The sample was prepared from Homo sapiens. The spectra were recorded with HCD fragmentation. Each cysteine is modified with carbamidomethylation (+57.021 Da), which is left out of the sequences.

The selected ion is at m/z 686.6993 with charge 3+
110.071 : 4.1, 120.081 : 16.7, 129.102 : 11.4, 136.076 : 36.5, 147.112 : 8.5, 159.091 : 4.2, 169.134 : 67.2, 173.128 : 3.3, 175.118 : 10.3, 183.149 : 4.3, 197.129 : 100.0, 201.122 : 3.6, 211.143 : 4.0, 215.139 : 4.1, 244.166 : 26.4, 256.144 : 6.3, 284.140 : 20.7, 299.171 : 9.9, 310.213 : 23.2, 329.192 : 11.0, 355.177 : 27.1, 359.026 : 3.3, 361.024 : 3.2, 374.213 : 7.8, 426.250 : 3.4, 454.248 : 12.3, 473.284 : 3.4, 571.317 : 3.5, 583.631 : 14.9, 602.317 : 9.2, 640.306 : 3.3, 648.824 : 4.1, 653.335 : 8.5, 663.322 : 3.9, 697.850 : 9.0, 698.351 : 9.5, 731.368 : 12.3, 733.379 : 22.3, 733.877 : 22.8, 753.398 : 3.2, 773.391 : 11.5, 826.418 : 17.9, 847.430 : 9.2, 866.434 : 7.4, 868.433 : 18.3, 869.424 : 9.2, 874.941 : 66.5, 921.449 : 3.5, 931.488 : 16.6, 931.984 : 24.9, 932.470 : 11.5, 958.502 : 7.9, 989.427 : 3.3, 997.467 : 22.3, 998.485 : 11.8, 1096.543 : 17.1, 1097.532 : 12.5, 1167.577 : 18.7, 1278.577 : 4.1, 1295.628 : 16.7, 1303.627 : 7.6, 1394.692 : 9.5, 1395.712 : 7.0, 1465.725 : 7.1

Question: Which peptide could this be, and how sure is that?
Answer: PVLPWAVQAVEHEEVAQR
Posterior probability: 0.99

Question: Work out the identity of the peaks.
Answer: immonium H (110.071), immonium W (159.091), a2 (169.134), y1 (175.118), internal LP-CO (183.149), b2 (197.129), internal LP (211.143), internal PW-CO (256.144), internal PW (284.140), internal AVQ (299.171), b3 (310.213), internal PWA (355.177), y3 (374.213), internal PWAV (454.248), y4 (473.284), y15^3+ (583.631), y5 (602.317), y12^2+ (697.850), y12^2+ isotope (698.351), y6 (731.368), y13^2+ (733.379), y13^2+ isotope (733.877), y14^2+ (826.418), y15-NH3^2+ (866.434), y7 (868.433), y15^2+ (874.941), y16^2+ (931.488), y16^2+ isotope (931.984), y8 (997.467), y9 (1096.543), y10 (1167.577), y11 (1295.628), y12 (1394.692), y13 (1465.725)